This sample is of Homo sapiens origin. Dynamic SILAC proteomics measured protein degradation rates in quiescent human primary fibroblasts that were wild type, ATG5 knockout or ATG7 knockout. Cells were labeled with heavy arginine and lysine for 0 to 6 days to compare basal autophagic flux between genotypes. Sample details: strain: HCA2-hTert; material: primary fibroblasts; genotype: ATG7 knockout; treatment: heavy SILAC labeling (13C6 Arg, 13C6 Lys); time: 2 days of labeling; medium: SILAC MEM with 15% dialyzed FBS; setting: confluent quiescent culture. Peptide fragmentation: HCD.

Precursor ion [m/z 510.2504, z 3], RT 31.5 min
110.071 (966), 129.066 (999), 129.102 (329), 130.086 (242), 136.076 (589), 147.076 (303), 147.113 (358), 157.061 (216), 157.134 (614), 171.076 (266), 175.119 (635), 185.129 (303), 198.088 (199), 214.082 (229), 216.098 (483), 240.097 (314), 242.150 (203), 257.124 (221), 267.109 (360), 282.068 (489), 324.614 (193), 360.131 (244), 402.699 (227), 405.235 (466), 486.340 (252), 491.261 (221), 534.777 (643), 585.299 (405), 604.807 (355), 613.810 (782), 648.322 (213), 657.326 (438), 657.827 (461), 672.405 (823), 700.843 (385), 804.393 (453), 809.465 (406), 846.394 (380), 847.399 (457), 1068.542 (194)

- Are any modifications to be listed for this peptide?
  Modifications to report: none.

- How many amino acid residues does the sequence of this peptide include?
  The peptide has 16 residues.

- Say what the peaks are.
  y1	175.119
y4	486.340
y6	672.405
y7	809.465
y7 2+	405.235
y9 2+	491.261
y10	1068.542
y10 2+	534.777
y11 2+	585.299
y12 2+	613.810
y13 2+	657.326
y14 2+	700.843
b2	129.066
b3	216.098
y12-H2O 2+	604.807
y13-H2O 2+	648.322
b3-H2O	198.088
immonium H	110.071
y13 2+ isotope	657.827

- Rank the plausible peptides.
  GASSGTSGDHGELVVR (confident)

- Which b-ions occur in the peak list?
  b2 and b3.

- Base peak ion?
  The signal at m/z 129.066 is annotated b2: the first 2 residues (GA), charge 1+.

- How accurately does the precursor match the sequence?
  Error in ppm: +1.1 (calculated m/z 510.2499).